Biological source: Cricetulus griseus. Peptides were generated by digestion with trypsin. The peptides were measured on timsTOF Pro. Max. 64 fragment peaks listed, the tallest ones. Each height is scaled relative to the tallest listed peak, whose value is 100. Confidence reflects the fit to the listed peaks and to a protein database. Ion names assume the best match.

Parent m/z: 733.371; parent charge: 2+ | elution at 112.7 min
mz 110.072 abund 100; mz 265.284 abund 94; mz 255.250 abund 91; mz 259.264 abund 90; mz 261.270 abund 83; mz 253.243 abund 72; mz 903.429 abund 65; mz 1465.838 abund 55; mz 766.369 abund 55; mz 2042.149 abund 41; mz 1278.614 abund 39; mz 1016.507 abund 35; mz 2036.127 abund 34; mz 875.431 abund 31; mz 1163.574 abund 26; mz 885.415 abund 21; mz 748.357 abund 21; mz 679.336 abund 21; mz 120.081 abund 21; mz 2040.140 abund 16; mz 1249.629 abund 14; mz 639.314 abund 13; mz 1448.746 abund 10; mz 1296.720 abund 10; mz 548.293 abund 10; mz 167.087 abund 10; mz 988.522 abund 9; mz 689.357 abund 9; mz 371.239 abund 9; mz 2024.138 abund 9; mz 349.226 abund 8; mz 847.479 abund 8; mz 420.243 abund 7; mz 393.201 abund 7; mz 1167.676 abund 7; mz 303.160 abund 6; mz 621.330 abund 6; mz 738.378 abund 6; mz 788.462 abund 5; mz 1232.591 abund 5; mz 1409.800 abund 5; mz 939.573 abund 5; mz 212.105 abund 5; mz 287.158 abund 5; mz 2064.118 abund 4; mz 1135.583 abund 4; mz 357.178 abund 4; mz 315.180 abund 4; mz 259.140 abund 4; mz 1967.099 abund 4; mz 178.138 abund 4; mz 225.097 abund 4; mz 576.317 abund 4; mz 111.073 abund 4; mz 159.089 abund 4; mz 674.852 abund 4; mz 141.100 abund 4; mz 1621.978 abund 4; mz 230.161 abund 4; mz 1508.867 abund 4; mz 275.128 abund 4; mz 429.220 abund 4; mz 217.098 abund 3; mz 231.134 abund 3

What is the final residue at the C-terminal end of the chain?
That is alanine (A).

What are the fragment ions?
y3 = 303.160, b1 = 420.243, b2 = 548.293, b3 = 679.336, b4 = 766.369, b5 = 903.429, b6 = 1016.507, b7 = 1163.574, b8++ = 639.314, b4-H2O = 748.357, b5-H2O = 885.415, a4 = 738.378, a5 = 875.431, a7 = 1135.583, immonium H = 110.072, immonium F = 120.081

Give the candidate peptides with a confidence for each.
1. [TMTpro]-DQMSHLFNVA (99%)

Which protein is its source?
Multifunctional protein CAD (Cad, A0A9J7GDP4), residues 1952 to 1961; it is shared, with other genes numbering 1.

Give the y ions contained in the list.
y3.

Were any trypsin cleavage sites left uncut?
None.